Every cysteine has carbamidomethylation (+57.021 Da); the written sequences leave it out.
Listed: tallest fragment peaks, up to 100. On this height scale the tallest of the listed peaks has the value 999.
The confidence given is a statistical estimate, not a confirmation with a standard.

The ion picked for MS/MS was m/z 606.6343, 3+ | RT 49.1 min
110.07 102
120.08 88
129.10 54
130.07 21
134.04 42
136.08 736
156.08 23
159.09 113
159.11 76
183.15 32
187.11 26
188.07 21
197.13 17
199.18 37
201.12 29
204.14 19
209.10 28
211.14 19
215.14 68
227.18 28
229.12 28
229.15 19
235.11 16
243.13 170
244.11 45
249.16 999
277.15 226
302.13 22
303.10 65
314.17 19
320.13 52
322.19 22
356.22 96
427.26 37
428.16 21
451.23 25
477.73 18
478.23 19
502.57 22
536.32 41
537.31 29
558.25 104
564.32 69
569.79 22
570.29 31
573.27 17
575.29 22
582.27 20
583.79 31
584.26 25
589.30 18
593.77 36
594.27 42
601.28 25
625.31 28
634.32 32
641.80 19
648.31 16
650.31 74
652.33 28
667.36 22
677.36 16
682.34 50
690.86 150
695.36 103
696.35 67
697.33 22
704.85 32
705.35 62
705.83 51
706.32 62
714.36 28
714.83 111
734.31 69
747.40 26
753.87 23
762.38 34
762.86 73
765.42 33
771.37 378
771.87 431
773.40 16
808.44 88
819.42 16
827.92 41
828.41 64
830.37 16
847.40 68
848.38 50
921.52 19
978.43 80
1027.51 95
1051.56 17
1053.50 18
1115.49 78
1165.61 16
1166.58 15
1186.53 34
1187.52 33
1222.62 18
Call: YIIELAHMIKDNGWD [0.99]
Modified residues: none; Observed mass: 1816.881 Da; Residues whose order the peaks leave open: K10-G13
Peaks accounted for: {"134.04": "y1 +D", "320.13": "y2 +W", "734.31": "y6", "847.40": "y7 +I", "978.43": "y8 +M", "1115.49": "y9 +H", "558.25": "y9^2", "1186.53": "y10 +A", "593.77": "y10^2", "650.31": "y11^2 +L", "714.83": "y12^2 +E", "771.37": "y13^2 +I", "827.92": "y14^2 +I", "277.15": "b2 +YI", "830.37": "y7-17", "641.80": "y11-17^2", "705.83": "y12-18^2", "706.32": "y12-17^2", "762.38": "y13-18^2", "762.86": "y13-17^2", "249.16": "a2", "199.18": "int(II-28)", "209.10": "int(AH)", "215.14": "int(IE-28)", "227.18": "int(II)", "243.13": "int(IE)", "244.11": "int(GW)", "314.17": "int(ELA)", "322.19": "int(LAH)", "356.22": "int(IIE)", "427.26": "int(IELA)", "451.23": "int(ELAH)", "110.07": "imm H", "136.08": "imm Y", "159.09": "imm W", "594.27": "y10^2 M+1", "771.87": "y13^2 M+1"}

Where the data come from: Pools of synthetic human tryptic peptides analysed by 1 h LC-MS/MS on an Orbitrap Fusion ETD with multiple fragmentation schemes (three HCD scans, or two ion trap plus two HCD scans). Conditions of this sample: run type: standard. The method of fragmentation was HCD. The sample consists of synthetic peptides.